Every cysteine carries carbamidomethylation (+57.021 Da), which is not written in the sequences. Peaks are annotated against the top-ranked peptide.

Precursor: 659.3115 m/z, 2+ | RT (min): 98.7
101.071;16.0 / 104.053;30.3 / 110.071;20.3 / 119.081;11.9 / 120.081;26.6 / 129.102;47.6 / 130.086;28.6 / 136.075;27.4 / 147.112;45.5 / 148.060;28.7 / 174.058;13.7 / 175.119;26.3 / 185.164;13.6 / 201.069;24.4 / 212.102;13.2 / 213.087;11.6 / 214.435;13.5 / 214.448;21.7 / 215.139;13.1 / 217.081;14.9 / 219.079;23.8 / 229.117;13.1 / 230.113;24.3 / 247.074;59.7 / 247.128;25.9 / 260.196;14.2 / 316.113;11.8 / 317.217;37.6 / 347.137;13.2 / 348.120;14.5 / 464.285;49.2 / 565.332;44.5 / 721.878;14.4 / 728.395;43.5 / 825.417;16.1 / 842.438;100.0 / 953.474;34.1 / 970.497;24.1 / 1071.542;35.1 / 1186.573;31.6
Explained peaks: 147.11 (y1) | 260.20 (y2) | 317.22 (y3) | 464.29 (y4) | 565.33 (y5) | 728.40 (y6) | 842.44 (y7) | 970.50 (y8) | 1071.54 (y9) | 1186.57 (y10) | 247.07 (b2) | 348.12 (b3) | 129.10 (y1-H2O) | 130.09 (y1-NH3) | 825.42 (y7-NH3) | 953.47 (y8-NH3) | 219.08 (a2) | 212.10 (int TQ-H2O) | 217.08 (int DT) | 230.11 (int TQ) | 101.07 (immonium Q) | 104.05 (immonium M) | 120.08 (immonium F) | 136.08 (immonium Y)
Proposed peptide: MDTQNYTFGIK
P(correct): 99%
Could also be: n/a
Mods: none; Molecular formula: C58H88N14O19S; Theoretical neutral mass: 1316.6071 Da; Stretches of unproven order: none

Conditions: Digest: trypsin.